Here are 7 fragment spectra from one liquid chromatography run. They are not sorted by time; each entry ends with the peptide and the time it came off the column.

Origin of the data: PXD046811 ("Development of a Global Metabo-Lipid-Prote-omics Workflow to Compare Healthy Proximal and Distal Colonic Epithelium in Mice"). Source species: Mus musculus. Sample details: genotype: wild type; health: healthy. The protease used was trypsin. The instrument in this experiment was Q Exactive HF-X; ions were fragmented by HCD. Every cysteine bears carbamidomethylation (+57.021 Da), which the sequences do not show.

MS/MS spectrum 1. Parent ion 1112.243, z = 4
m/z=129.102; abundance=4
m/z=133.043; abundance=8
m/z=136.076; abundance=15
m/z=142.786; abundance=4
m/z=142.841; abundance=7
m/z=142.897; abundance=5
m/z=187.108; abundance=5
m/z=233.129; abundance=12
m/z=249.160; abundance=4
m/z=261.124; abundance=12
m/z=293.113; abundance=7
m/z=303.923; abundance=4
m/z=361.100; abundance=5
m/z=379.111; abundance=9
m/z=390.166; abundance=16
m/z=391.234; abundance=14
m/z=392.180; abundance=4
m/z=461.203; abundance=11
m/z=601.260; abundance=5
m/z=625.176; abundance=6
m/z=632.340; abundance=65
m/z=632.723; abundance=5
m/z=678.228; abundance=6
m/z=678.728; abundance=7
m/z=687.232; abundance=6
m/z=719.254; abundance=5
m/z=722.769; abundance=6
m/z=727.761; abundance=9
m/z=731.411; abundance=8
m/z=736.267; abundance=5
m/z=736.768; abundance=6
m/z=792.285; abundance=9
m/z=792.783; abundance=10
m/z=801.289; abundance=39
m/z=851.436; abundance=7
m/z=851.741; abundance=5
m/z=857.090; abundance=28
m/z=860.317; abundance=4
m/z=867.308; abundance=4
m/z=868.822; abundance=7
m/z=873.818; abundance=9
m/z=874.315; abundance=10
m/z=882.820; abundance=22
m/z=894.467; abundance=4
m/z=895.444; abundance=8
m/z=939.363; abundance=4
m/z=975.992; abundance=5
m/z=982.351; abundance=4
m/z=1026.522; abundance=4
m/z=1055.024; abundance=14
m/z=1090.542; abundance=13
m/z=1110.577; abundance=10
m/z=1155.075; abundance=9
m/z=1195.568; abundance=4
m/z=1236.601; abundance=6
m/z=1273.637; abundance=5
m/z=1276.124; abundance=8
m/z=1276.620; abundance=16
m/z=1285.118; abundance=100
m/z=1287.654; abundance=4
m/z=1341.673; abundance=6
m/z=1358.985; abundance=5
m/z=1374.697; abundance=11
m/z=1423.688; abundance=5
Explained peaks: 391.234 is y3, 632.340 is y6, 731.411 is y7, 1110.577 is y11, 1273.637 is y12, 1374.697 is y13, 894.467 is y17(2+), 975.992 is y18(2+), 1026.522 is y19(2+), 1055.024 is y20(2+), 1090.542 is y21(2+), 1155.075 is y22(2+), 1236.601 is y23(2+), 1285.118 is y24(2+), 857.090 is y24(3+), 1341.673 is y25(2+), 379.111 is b3, 625.176 is b5, 867.308 is b7, 982.351 is b8, 687.232 is b12(2+), 736.768 is b13(2+), 801.289 is b14(2+), 882.820 is b15(2+), 939.363 is b16(2+), 129.102 is y1-H2O, 1276.124 is y24-H2O(2+), 1276.620 is y24-NH3(2+), 361.100 is b3-H2O, 678.228 is b12-H2O(2+), 678.728 is b12-NH3(2+), 727.761 is b13-H2O(2+), 792.285 is b14-H2O(2+), 792.783 is b14-NH3(2+), 873.818 is b15-H2O(2+), 874.315 is b15-NH3(2+), 187.108 is int SV, 233.129 is int PY-CO, 261.124 is int PY, 293.113 is int EY, 390.166 is int PYE, 392.180 is int VEY, 461.203 is int PYEA, 133.043 is immonium C(cam), 136.076 is immonium Y
Possible sequences:
  MSCMDNKDGSCSVEYIPYEAGTYSLNVTYGGHQVPGSPFK - 99%
Recorded at 94.3 min

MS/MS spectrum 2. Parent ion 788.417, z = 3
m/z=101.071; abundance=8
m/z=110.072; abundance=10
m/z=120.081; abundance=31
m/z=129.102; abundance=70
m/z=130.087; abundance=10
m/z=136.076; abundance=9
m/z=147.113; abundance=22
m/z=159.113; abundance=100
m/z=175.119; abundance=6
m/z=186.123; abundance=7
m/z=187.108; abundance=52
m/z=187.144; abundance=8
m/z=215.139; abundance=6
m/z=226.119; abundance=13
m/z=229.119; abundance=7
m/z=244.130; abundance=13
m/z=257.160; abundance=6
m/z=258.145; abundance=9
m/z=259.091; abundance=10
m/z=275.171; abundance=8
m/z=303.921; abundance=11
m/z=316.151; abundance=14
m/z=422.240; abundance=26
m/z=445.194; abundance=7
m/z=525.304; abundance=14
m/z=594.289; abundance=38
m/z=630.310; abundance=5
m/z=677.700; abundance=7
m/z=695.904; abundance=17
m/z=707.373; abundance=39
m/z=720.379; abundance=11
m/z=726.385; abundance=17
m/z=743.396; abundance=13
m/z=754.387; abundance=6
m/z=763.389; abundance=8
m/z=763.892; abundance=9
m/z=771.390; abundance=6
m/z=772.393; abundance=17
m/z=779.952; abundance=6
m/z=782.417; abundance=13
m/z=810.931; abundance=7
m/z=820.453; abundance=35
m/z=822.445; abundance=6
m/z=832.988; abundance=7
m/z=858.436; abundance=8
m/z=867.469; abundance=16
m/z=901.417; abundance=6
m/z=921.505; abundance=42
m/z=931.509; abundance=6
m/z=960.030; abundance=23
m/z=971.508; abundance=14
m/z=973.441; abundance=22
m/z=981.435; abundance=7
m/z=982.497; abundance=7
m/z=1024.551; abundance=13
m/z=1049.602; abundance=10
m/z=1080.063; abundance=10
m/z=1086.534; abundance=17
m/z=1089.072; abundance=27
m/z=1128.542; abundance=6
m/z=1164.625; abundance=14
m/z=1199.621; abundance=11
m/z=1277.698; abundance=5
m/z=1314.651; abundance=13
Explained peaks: 147.113 is y1, 275.171 is y2, 422.240 is y3, 594.289 is y5, 707.373 is y6, 820.453 is y7, 921.505 is y8, 1049.602 is y9, 525.304 is y9(2+), 1164.625 is y10, 695.904 is y12(2+), 810.931 is y14(2+), 867.469 is y15(2+), 931.509 is y16(2+), 960.030 is y17(2+), 1024.551 is y18(2+), 1089.072 is y19(2+), 726.385 is y19(3+), 187.108 is b2, 316.151 is b3, 445.194 is b4, 630.310 is b6, 743.396 is b7, 973.441 is b9, 1086.534 is b10, 1199.621 is b11, 1314.651 is b12, 772.393 is b14(2+), 971.508 is b18(2+), 129.102 is y1-H2O, 130.087 is y1-NH3, 257.160 is y2-H2O, 258.145 is y2-NH3, 1080.063 is y19-H2O(2+), 763.389 is b14-H2O(2+), 763.892 is b14-NH3(2+), 159.113 is a2, 782.417 is parent-H2O(3+), 186.123 is int GK, 187.144 is int TI-CO, 215.139 is int TI, 229.119 is int VE, 244.130 is int DK, 259.091 is int EE, 101.071 is immonium Q, 120.081 is immonium F
Possible sequences:
  SVEEGKIDDILDKTILGDFQK - 99%
Recorded at 104.1 min

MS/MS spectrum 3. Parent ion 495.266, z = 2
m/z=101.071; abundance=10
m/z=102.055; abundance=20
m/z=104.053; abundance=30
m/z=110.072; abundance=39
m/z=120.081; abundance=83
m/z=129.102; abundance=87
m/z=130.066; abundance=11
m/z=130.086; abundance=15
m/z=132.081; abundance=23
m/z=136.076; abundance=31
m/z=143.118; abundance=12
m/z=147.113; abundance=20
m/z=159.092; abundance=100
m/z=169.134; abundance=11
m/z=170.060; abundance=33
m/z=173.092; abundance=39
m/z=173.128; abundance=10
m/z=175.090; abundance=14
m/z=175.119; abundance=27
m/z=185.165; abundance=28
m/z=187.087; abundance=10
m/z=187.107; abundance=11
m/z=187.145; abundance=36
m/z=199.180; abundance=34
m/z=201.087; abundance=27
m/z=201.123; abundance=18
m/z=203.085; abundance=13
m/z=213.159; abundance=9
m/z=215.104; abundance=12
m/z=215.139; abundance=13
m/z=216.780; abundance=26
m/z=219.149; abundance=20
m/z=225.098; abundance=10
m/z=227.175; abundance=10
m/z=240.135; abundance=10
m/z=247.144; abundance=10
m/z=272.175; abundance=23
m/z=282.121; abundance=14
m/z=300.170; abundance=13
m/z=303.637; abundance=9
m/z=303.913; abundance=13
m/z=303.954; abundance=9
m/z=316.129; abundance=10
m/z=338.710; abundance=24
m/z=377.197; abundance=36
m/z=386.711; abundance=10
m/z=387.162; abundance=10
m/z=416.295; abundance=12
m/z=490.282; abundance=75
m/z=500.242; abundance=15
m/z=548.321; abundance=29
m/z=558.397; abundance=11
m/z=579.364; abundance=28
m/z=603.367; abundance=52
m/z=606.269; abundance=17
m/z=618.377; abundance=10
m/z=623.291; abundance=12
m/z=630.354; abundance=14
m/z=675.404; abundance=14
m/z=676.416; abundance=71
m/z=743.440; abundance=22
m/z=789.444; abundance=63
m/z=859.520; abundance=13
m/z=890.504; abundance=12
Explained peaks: 175.119 is y1, 377.197 is y3, 490.282 is y4, 603.367 is y5, 789.444 is y6, 201.087 is b2, 387.162 is b3, 386.711 is y6-NH3(2+), 173.092 is a2, 102.055 is immonium E, 104.053 is immonium M, 159.092 is immonium W
Possible sequences:
  AEWLLAMR - 99%
Recorded at 89.6 min

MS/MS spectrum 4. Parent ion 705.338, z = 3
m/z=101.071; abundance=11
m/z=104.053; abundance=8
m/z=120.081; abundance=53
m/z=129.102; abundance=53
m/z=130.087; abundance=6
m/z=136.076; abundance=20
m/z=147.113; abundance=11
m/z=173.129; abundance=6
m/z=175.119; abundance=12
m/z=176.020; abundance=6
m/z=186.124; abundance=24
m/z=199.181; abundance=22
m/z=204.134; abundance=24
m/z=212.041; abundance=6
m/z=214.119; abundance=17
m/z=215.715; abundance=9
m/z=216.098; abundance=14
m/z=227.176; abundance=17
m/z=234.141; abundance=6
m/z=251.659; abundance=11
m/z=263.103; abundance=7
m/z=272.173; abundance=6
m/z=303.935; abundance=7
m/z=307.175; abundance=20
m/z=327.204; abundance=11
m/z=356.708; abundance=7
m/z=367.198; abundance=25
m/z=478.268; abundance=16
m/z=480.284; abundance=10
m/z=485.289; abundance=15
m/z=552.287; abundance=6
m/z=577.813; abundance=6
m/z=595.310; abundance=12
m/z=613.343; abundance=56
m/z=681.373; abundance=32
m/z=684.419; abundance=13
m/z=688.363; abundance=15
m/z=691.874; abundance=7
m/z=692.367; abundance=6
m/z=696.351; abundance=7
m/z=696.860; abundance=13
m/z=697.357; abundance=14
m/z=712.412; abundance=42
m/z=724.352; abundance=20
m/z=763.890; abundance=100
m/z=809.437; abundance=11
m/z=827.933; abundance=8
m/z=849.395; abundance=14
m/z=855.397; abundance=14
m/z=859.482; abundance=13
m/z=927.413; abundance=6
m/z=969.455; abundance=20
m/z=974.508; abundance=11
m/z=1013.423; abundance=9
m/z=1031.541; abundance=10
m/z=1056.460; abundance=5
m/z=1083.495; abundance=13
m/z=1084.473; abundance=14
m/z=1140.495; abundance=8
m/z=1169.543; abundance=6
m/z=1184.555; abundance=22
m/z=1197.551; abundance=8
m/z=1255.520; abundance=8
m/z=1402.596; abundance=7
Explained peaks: 147.113 is y1, 204.134 is y2, 367.198 is y3, 480.284 is y4, 595.310 is y5, 724.352 is y6, 855.397 is y7, 1140.495 is y10, 1255.520 is y11, 1402.596 is y12, 485.289 is b4, 613.343 is b5, 307.175 is b5(2+), 712.412 is b6, 356.708 is b6(2+), 859.482 is b7, 974.508 is b8, 129.102 is y1-H2O, 130.087 is y1-NH3, 186.124 is y2-H2O, 234.141 is b4-H2O(2+), 684.419 is a6, 216.098 is int SQ, 263.103 is int FD, 101.071 is immonium Q, 104.053 is immonium M, 120.081 is immonium F, 136.076 is immonium Y
Possible sequences:
  RISQQVFDGNNMEDIYGK - 99%
Recorded at 71.2 min

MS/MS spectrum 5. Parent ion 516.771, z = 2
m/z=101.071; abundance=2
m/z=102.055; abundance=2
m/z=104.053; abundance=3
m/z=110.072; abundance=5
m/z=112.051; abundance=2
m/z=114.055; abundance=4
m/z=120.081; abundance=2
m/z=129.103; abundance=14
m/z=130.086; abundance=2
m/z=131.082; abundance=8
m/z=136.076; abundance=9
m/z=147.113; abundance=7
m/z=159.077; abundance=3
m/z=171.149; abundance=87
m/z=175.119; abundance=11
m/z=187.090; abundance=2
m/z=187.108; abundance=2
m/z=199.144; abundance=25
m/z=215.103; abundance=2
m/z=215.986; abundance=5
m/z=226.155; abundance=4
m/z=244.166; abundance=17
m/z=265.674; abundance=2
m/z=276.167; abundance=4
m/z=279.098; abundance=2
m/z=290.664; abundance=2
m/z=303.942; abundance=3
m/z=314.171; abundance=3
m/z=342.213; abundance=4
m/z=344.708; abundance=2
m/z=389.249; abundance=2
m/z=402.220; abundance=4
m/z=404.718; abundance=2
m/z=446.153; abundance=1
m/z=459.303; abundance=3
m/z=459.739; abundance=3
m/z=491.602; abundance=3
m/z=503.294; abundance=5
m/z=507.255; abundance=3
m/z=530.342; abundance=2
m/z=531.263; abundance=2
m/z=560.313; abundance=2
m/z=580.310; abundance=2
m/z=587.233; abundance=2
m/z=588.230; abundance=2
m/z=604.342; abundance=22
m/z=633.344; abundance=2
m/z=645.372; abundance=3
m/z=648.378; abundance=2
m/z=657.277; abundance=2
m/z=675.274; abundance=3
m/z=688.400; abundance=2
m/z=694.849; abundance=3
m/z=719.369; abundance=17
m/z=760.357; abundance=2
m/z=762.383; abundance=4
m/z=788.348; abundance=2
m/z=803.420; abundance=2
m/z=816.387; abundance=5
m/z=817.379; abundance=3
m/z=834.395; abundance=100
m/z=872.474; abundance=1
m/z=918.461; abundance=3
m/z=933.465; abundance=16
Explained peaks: 175.119 is y1, 276.167 is y2, 389.249 is y3, 503.294 is y4, 604.342 is y5, 719.369 is y6, 834.395 is y7, 933.465 is y8, 199.144 is b2, 314.171 is b3, 816.387 is y7-H2O, 171.149 is a2, 187.108 is int VD-CO, 215.103 is int VD, 446.153 is int DDTN
Possible sequences:
  VVDDTNITR - 99%
Recorded at 36.8 min

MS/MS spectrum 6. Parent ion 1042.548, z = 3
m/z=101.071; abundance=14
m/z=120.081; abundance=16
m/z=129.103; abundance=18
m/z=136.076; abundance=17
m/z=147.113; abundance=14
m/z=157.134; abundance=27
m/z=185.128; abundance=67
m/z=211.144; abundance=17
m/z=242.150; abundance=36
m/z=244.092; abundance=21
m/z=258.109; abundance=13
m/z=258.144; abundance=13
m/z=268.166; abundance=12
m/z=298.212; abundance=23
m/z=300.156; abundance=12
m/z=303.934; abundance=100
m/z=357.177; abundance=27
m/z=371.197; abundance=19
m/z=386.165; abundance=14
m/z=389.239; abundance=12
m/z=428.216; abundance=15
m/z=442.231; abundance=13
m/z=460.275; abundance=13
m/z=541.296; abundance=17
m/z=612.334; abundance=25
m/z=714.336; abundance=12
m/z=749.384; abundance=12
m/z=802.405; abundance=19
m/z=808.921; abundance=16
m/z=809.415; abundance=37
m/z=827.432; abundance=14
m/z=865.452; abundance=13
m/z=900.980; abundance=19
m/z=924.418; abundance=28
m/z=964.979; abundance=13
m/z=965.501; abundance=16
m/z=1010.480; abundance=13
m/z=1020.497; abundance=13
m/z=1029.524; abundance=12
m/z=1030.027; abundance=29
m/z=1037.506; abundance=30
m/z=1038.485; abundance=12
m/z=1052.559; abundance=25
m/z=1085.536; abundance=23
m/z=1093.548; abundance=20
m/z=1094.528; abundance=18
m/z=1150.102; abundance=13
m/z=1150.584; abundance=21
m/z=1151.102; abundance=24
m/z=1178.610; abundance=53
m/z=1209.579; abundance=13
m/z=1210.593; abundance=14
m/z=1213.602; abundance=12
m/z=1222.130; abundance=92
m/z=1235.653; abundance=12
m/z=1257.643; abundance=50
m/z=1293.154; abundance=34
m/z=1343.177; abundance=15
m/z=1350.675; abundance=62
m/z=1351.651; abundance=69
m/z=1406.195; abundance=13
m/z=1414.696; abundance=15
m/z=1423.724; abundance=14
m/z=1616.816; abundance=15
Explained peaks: 147.113 is y1, 389.239 is y3, 460.275 is y4, 1616.816 is y14, 808.921 is y14(2+), 865.452 is y15(2+), 900.980 is y16(2+), 1029.524 is y18(2+), 1093.548 is y19(2+), 1150.102 is y20(2+), 1178.610 is y21(2+), 1222.130 is y22(2+), 1257.643 is y23(2+), 1293.154 is y24(2+), 1350.675 is y25(2+), 1414.696 is y26(2+), 185.128 is b2, 298.212 is b3, 541.296 is b5, 612.334 is b6, 827.432 is b9, 129.103 is y1-H2O, 258.144 is y2-H2O, 1213.602 is y22-NH3(2+), 1406.195 is y26-NH3(2+), 809.415 is b9-H2O, 1210.593 is b23-H2O(2+), 157.134 is a2, 242.150 is int LQ, 244.092 is int QD, 258.109 is int QE, 300.156 is int DLA, 357.177 is int LQD, 386.165 is int QEQ, 428.216 is int ALQD, 442.231 is int EQAI, 101.071 is immonium Q, 1030.027 is y18(2+) M+1
Possible sequences:
  LALQDAASGLQEQAIGWEDLATRVEALEK - 99%
Recorded at 122.9 min

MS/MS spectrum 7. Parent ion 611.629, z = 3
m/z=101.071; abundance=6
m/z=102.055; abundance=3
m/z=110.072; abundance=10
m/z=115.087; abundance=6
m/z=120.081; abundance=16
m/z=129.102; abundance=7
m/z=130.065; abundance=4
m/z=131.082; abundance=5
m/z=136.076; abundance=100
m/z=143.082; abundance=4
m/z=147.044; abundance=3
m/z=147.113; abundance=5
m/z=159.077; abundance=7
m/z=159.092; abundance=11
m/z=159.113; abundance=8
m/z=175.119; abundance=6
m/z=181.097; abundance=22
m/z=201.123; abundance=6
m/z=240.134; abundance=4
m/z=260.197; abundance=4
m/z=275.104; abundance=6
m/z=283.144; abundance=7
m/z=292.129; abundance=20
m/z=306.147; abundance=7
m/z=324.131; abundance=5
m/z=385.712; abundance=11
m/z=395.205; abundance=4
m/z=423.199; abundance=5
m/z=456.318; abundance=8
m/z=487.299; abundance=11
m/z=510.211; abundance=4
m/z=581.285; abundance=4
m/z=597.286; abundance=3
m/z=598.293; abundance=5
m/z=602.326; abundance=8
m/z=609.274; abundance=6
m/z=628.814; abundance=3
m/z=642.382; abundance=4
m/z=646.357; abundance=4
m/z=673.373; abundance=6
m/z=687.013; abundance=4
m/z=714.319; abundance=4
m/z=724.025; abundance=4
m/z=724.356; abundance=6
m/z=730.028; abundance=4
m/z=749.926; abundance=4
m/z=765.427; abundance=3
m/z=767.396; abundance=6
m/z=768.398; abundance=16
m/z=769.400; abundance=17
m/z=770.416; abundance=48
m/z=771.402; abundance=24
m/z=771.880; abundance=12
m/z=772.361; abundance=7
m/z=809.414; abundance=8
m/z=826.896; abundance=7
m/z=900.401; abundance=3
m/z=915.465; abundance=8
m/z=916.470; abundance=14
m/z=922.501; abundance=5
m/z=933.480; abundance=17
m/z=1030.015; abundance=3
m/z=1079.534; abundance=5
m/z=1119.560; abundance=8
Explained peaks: 175.119 is y1, 487.299 is y4, 602.326 is y5, 770.416 is y7, 385.712 is y7(2+), 933.480 is y8, 1119.560 is y9, 628.814 is y10(2+), 292.129 is b2, 714.319 is b6, 900.401 is b7, 915.465 is y8-H2O, 826.896 is y14-NH3(2+), 275.104 is b2-NH3, 324.131 is int ADH, 423.199 is int VADH, 510.211 is int ADHW, 101.071 is immonium Q, 110.072 is immonium H, 136.076 is immonium Y, 159.092 is immonium W
Possible sequences:
  YQVADHWYPADLQAR - 99%
Recorded at 73.5 min